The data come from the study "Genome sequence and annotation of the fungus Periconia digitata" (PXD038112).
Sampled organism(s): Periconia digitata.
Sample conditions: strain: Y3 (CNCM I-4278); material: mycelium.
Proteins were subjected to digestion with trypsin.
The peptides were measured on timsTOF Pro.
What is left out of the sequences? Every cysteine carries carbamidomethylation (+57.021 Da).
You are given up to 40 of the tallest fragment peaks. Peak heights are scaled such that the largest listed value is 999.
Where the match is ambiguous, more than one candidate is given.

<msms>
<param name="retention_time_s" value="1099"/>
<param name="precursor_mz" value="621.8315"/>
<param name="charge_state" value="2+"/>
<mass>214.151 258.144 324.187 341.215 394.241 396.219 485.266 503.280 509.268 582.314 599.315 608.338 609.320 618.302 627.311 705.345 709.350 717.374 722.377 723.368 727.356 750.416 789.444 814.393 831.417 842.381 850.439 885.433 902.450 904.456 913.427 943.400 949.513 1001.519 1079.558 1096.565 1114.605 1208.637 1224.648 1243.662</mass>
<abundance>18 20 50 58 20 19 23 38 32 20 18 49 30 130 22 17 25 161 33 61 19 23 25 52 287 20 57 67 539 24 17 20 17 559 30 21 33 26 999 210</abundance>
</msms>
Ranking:
- QLVANVDQVEK | 0.99
Monoisotopic mass: 1241.6616 Da | Precursor error: -10.5 ppm | From protein: Probable endonuclease LCL3 (PDIGIT_LOCUS14342, A0A9W4XR30) | Position in protein: 799-809 | Species: Periconia digitata | Observed mass: 1241.648 Da
Assigned peaks: a2 at 214.151; y2-H2O at 258.144; b3-NH3 at 324.187; b3 at 341.215; b4-H2O at 394.241; y4-H2O at 485.266; y4 at 503.280; b5-NH3 at 509.268; b6-NH3 at 608.338; y5 at 618.302; y6 at 717.374; b7-H2O at 722.377; b7-NH3 at 723.368; y7-NH3 at 814.393; y7 at 831.417; b8-H2O at 850.439; y8-NH3 at 885.433; y8 at 902.450; b9-H2O at 949.513; y9 at 1001.519; b10 at 1096.565; y10 at 1114.605